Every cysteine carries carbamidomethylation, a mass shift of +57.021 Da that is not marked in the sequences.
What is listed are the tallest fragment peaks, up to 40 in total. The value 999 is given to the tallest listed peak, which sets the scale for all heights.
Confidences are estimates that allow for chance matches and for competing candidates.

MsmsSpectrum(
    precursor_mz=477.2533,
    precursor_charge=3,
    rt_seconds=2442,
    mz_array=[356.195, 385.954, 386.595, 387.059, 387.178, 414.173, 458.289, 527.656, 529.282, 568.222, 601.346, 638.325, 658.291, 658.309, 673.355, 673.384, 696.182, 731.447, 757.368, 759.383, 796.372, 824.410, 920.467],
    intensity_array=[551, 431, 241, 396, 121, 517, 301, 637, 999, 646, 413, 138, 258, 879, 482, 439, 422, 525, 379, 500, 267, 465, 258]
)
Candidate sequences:
1. TRVGDEVEFHLK, good
Chemical formula: C63H100N18O20
Error: +1.4 ppm
Share of listed intensity explained: 23%
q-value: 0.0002
Neutral mass: 1428.738 Da
Residues the ladder does not order: T1-D5, E8-K12
Identified fragments: y5 = 673.355, b5 = 529.282, b6 = 658.309

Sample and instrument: Source species: Flavobacterium johnsoniae. Digestion enzyme: trypsin. For these measurements the instrument was timsTOF Pro.